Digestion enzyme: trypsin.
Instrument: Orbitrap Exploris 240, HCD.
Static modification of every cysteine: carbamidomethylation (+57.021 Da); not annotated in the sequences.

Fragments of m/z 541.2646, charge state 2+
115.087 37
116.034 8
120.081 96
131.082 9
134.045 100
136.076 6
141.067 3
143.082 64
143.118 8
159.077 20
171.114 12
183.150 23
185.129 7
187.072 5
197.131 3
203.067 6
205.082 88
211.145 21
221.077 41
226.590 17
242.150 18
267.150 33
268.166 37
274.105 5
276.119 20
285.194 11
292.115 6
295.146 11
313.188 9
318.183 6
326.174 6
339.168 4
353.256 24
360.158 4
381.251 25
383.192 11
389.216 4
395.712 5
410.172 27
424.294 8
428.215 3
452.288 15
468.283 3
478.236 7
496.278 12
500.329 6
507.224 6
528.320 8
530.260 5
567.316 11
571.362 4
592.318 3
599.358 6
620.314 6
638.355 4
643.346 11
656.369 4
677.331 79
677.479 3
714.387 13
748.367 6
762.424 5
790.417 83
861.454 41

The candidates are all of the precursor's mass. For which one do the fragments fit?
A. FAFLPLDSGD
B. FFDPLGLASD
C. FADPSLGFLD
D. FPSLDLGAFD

Selected: B, FFDPLGLASD. Matched b and y ions per candidate: 1 for A, 10 for B, 1 for C and 1 for D.

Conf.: firm, 99%
Ion assignments:
134.045 → y1
221.077 → y2
292.115 → y3
295.146 → b2
410.172 → b3
507.224 → b4
620.314 → b5
677.331 → b6
790.417 → b7
861.454 → b8
116.034 → y1-H2O
203.067 → y2-H2O
274.105 → y3-H2O
267.150 → a2
592.318 → a5
762.424 → a7
131.082 → internal-AS-CO
141.067 → internal-AS-H2O
143.118 → internal-LG-CO
159.077 → internal-AS
171.114 → internal-LG
183.150 → internal-PL-CO
185.129 → internal-LA
211.145 → internal-PL
242.150 → internal-GLA
268.166 → internal-PLG
326.174 → internal-DPL
360.158 → internal-FDP
381.251 → internal-PLGL
383.192 → internal-DPLG
452.288 → internal-PLGLA
120.081 → Imm-F